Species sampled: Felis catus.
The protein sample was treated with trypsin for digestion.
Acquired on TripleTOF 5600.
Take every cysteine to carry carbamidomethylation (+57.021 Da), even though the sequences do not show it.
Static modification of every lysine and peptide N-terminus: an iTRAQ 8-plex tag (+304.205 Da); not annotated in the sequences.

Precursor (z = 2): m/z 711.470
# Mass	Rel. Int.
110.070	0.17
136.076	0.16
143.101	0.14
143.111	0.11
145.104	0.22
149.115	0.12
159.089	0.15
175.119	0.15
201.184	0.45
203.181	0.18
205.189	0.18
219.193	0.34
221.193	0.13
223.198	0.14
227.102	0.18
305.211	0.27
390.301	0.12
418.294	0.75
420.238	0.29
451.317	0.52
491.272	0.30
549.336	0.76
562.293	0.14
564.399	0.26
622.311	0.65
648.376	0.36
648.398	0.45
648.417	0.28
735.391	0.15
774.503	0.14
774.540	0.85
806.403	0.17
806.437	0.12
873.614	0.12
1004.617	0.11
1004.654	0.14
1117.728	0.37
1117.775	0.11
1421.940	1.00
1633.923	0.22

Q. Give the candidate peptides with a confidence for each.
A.
- LMVPLLK (0.99)

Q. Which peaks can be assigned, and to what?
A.
cleaved tag: 305.211
a1: 390.301
b1: 418.294
y1: 451.317
b2: 549.336
y2: 564.399
b3: 648.398
y4: 774.540
y5: 873.614
y6: 1004.654
precursor: 1421.940

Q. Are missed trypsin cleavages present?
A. Missed cleavages: none.

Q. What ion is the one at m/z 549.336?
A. Ion: b2. m/z: 549.336. Corresponds to the first 2 residues (LM), charge 1+.

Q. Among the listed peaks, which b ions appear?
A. b1, b2 and b3.

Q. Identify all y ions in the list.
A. y1, y2, y4, y5 and y6.